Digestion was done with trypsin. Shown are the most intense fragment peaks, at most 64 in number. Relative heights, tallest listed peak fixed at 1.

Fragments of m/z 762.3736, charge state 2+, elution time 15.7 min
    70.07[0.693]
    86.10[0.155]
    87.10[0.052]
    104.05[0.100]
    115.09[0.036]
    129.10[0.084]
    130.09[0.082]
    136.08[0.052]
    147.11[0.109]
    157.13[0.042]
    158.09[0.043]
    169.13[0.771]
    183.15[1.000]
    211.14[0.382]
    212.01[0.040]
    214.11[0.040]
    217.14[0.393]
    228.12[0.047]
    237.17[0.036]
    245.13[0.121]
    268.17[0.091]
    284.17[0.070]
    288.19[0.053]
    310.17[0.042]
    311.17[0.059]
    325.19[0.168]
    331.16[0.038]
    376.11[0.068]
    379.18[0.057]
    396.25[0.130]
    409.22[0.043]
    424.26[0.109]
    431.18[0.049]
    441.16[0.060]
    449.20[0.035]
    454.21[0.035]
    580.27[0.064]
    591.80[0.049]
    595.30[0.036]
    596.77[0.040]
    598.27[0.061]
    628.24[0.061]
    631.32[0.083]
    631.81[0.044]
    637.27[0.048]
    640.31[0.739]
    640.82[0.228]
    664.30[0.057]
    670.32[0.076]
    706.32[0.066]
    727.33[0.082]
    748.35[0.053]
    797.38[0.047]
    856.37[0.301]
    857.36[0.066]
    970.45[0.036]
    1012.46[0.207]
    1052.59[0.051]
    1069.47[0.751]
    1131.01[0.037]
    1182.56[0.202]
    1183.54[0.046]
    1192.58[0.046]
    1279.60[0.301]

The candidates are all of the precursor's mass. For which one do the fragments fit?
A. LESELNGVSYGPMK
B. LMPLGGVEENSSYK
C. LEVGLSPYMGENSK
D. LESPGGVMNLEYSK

Selected: B, LMPLGGVEENSSYK. b and y ion matches: 2 for A, 12 for B, 4 for C and 2 for D.

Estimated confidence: 99%
Peaks accounted for: imm(P) = 70.07, imm(L/I) = 86.10, imm(M) = 104.05, y1-H2O = 129.10, y1-NH3 = 130.09, imm(Y) = 136.08, y1 = 147.11, int PL-CO = 183.15, int PL = 211.14, a2 = 217.14, b2 = 245.13, int PLG = 268.17, y2 = 310.17, int PLGG = 325.19, int PLGGV = 424.26, y5-H2O = 580.27, y11(2+) = 591.80, y5 = 598.27, y12-H2O(2+) = 631.32, y12-NH3(2+) = 631.81, y12(2+) = 640.31, y12(2+) M+1 = 640.82, y6 = 727.33, y7 = 856.37, y9 = 1012.46, y10 = 1069.47, y11 = 1182.56, y12 = 1279.60